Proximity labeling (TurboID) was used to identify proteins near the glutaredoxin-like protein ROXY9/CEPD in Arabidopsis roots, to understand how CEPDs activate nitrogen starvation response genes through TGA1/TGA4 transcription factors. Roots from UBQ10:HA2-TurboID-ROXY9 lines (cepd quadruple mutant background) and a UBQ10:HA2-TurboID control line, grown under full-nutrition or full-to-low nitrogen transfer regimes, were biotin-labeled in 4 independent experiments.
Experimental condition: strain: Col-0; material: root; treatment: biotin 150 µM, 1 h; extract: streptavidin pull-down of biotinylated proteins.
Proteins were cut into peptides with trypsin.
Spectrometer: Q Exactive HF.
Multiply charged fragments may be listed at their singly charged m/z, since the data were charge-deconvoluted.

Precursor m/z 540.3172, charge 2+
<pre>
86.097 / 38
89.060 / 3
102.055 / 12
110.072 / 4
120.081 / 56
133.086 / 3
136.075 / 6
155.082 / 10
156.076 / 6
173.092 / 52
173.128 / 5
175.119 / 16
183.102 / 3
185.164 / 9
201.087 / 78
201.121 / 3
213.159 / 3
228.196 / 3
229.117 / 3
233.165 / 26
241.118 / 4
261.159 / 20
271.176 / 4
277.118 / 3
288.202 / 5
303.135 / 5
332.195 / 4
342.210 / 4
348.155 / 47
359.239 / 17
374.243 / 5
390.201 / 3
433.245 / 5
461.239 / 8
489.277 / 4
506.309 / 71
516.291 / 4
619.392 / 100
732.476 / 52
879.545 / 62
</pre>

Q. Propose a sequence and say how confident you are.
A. AEFLLFALR
Match probability: 99%

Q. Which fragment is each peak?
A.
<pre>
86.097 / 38 [imm(L/I)]
89.060 / 3 [?]
102.055 / 12 [imm(E)]
110.072 / 4 [?]
120.081 / 56 [imm(F)]
133.086 / 3 [?]
136.075 / 6 [?]
155.082 / 10 [?]
156.076 / 6 [?]
173.092 / 52 [a2]
173.128 / 5 [?]
175.119 / 16 [y1]
183.102 / 3 [?]
185.164 / 9 [?]
201.087 / 78 [b2]
201.121 / 3 [?]
213.159 / 3 [?]
228.196 / 3 [?]
229.117 / 3 [?]
233.165 / 26 [int. FL-28]
241.118 / 4 [?]
261.159 / 20 [int. FL]
271.176 / 4 [y2-17]
277.118 / 3 [int. EF]
288.202 / 5 [y2]
303.135 / 5 [?]
332.195 / 4 [int. LFA]
342.210 / 4 [y3-17]
348.155 / 47 [b3]
359.239 / 17 [y3]
374.243 / 5 [int. FLL]
390.201 / 3 [int. EFL]
433.245 / 5 [a4]
461.239 / 8 [b4]
489.277 / 4 [y4-17]
506.309 / 71 [y4]
516.291 / 4 [?]
619.392 / 100 [y5]
732.476 / 52 [y6]
879.545 / 62 [y7]
</pre>

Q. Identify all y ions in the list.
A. y1, y2, y3, y4, y5, y6 and y7.

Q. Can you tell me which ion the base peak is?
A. m/z 619.392 is labelled y5, which refers to the last 5 residues (LFALR), charge 1+.

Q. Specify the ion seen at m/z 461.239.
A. m/z 461.239: b4, the first 4 residues (AEFL), charge 1+.